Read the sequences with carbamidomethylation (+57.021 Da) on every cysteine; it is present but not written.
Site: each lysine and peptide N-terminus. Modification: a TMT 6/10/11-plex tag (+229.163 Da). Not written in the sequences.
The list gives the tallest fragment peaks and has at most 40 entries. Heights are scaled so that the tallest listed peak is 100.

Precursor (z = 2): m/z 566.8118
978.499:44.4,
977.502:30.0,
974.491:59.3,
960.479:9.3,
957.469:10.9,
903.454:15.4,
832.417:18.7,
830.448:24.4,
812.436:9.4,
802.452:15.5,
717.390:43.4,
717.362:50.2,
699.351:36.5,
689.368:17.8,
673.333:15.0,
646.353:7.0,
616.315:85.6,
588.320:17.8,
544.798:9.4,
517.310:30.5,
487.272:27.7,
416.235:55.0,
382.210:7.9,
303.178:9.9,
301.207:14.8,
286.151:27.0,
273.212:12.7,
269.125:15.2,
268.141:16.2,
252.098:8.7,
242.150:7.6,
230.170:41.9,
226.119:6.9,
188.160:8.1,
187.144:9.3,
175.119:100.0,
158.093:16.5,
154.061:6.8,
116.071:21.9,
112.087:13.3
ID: ADAETLQR, probability 0.99
Mods: only the fixed ones
Chemical formula: C44[13C]4H82N13[15N]O17
Monoisotopic mass: 1131.6087 Da
Error: +0.3 ppm
Cleavages seen: 7 of 7
Protein's organism: Drosophila melanogaster
Matched peaks: y(1)+ +R = 175.119, y(2)+ +Q = 303.178, y(4)+ +TL = 517.310, y(5)+ +E = 646.353, y(6)+ +A = 717.390, y(7)+ +D = 832.417, b(1)+ +A = 301.207, b(2)+ +D = 416.235, b(3)+ +A = 487.272, b(4)+ +E = 616.315, b(5)+ +T = 717.362, b(6)+ +L = 830.448, y(1)-NH3+ = 158.093, y(2)-NH3+ = 286.151, b(5)-H2O+ = 699.351, b(6)-H2O+ = 812.436, a(1)+ = 273.212, a(4)+ = 588.320, a(5)+ = 689.368, a(6)+ = 802.452, internal LQ = 242.150, Imm-R-NH3 = 112.087, whole tag = 230.170

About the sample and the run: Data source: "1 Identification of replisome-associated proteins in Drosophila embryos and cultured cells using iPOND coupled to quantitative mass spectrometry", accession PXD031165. Source organism: Drosophila melanogaster. Digested with trypsin. Fragmented by HCD.